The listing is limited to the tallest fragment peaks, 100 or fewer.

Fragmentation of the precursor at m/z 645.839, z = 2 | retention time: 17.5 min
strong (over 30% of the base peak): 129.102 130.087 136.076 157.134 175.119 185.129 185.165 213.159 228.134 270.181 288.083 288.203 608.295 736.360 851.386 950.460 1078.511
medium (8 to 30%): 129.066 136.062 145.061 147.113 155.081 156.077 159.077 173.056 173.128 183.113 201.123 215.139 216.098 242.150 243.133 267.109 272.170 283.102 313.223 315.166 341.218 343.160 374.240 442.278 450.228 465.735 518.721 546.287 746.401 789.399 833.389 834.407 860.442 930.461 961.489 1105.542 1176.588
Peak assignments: 175.12: y(1) +R | 450.23: y(4) +SST | 608.30: y(6) +GT | 736.36: y(7) +Q | 851.39: y(8) +D | 950.46: y(9) +V | 1078.51: y(11) +GA | 213.16: b(2) +LV | 270.18: b(3) +G | 341.22: b(4) +A | 185.17: a(2) | 313.22: a(4) | 228.13: internal-VGA | 343.16: internal-VDQ
Best match: LVGAVDQGTSSTR, 0.99
Modifications: none | Backbone bonds with an ion: 8 of 12 | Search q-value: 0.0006 | Precursor neutral mass: 1289.663 Da | Order not shown by the fragments: L1-V2, G8-T9, S10-T12

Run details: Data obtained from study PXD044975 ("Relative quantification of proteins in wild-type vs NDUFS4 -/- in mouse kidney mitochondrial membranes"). Species: Mus musculus. The peptides come from proteins digested with trypsin. Note that the data were acquired on Q Exactive HF with HCD fragmentation.